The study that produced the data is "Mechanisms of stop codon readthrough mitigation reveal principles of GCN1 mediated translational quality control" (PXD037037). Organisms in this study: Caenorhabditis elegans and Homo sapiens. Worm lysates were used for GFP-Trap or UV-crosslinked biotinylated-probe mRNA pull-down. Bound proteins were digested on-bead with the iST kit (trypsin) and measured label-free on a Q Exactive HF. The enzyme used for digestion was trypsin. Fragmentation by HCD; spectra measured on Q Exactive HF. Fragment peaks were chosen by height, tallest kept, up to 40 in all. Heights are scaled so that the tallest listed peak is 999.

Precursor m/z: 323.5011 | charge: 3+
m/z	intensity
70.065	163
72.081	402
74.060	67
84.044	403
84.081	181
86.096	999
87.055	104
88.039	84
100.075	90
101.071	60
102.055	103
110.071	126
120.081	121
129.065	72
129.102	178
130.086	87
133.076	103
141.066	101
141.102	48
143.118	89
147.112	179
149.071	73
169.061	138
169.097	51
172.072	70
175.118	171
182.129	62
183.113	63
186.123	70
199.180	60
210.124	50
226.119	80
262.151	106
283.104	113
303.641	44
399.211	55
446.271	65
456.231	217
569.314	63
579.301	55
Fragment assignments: 175.118 is y(1) +R, 262.151 is y(2) +S, 399.211 is y(3) +H, 456.231 is y(4) +G, 569.314 is y(5) +L, 169.061 is b(2)-H2O, 283.104 is b(3)-H2O, 102.055 is a(1), 172.072 is internal GN, 72.081 is imm. V, 84.044 is imm. E-H2O, 86.096 is imm. L/I, 87.055 is imm. N, 110.071 is imm. H
Potential peptides:
#1 EGNVLGHSR, probability 99%
Monoisotopic mass: 967.4835 Da
Error: -2.1 ppm
Share of listed intensity explained: 57%
Bonds covered: 5 of 8
Source protein: Sideroflexin-4 (SFXN4, Q6P4A7)
Position in protein: 231-239
Taxon: Homo sapiens
Precursor neutral mass: 967.481 Da
Stretches of unproven order: E1-V4